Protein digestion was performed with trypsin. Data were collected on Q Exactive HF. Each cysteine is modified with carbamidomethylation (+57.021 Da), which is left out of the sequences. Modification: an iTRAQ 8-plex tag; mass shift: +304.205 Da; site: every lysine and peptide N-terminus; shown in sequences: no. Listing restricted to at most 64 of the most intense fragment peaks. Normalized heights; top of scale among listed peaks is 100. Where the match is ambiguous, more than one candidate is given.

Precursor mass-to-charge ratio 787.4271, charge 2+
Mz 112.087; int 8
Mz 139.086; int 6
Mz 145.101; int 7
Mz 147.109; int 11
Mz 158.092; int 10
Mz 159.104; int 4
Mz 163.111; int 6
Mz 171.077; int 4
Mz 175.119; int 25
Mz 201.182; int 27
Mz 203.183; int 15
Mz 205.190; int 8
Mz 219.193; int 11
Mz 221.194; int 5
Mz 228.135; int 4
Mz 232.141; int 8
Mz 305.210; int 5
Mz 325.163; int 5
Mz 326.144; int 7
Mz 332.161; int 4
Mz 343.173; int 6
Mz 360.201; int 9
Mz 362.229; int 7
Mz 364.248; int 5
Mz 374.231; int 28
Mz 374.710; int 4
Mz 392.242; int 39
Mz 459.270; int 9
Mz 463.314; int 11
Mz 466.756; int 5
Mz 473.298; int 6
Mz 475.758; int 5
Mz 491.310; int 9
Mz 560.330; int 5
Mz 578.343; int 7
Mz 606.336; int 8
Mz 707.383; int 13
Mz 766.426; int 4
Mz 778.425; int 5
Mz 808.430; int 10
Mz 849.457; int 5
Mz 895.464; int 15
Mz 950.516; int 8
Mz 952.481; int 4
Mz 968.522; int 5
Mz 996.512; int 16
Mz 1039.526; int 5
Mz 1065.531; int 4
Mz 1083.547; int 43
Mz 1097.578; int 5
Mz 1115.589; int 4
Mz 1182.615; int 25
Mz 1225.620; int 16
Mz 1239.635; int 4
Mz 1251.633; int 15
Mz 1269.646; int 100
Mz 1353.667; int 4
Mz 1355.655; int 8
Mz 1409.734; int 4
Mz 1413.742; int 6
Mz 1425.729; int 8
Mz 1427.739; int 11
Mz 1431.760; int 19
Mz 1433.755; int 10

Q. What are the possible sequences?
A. SVSTSTTFVQGR
Est. probability: 0.99
Lower-ranked matches: -

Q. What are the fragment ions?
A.
Imm-R-NH3	112.087
y_1-NH3	158.092
y_1	175.119
int. VQ	228.135
y_2	232.141
y_3-NH3	343.173
y_3	360.201
a_1	364.248
b_1	392.242
y_4	459.270
a_2	463.314
b_2-H2O	473.298
b_2	491.310
b_3-H2O	560.330
b_3	578.343
y_5	606.336
y_6	707.383
b_5	766.426
precursor-H2O^2	778.425
y_7	808.430
b_6-H2O	849.457
y_8	895.464
b_7-H2O	950.516
b_7	968.522
y_9	996.512
y_10-H2O	1065.531
y_10	1083.547
b_8-H2O	1097.578
b_8	1115.589
y_11	1182.615

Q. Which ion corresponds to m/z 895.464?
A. m/z 895.464 is assigned as y_8, that is, the last 8 residues (STTFVQGR), charge 1+.

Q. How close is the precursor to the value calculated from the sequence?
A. The expected m/z is 787.4280, making the error -1.1 ppm.